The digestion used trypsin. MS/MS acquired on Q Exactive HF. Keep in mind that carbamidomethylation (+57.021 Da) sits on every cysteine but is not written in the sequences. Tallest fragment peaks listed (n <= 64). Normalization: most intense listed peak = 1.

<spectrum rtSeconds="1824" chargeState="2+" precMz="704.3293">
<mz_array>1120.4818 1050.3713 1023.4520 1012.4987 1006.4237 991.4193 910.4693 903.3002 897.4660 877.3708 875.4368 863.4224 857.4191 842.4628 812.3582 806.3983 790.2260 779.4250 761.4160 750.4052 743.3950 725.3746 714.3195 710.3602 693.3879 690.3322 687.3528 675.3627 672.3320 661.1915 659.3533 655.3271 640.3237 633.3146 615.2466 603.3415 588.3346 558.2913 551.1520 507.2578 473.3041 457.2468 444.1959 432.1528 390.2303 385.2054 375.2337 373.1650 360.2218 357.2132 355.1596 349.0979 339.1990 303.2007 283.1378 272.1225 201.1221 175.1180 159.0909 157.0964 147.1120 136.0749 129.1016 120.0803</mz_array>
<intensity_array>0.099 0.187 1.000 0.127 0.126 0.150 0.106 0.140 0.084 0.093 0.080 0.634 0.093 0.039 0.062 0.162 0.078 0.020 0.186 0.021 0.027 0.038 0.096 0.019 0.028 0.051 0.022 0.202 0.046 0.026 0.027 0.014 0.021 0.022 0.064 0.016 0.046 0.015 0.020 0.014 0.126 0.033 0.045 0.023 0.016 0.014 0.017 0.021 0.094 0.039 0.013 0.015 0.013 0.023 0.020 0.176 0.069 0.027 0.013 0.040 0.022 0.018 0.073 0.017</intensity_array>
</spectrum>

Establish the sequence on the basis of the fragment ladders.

Precursor record: m/z 704.3293 | charge 2+ | neutral mass 1406.644 Da.

Start at 19.018 (water plus a proton) and follow the y series from the C-terminus:
y1 147.1120: +128.0942 = K
y? 303.2007: +156.0887 = a gap that may be R, or G + V (this step gives no order)
y? 360.2218: +57.0211 = G
y? 473.3041: +113.0823 = L/I
y? 588.3346: +115.0305 = D
y? 675.3627: +87.0281 = S
y? 806.3983: +131.0356 = M
y? 863.4224: +57.0241 = G
y? 1023.4520: +160.0296 = C(+57.02)
Remaining mass between the last y ion and MH+: 384.20 = a stretch that the mass alone does not identify

b ions: N-terminus first, starting mass one proton (1.007):
b? 157.0964: +156.0891 = a gap that may be R, or G + V (this step gives no order)
b? 272.1225: +115.0261 = D
b? 385.2054: +113.0829 = L/I

So far the sequence reads <156.0891>DLCGMSDLG<156.0887>K, with masses in place of the unread parts. L is written for L/I.

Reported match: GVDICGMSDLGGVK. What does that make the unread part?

156.0891 Da is GV, whose residues add up to 156.090.
156.0887 Da is GV, whose residues add up to 156.090.
Calculated mass 1406.653 Da; observed 1406.644 Da.

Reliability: 99%
Annotation:
- y1, 147.11
- y3, 303.20
- y4, 360.22
- y5, 473.30
- y6, 588.33
- y7, 675.36
- y8, 806.40
- y9, 863.42
- y10, 1023.45
- b2, 157.10
- b3, 272.12
- b4, 385.21
- y10-NH3, 1006.42
- a2, 129.10
- a4, 357.21
- internal-CGM, 349.10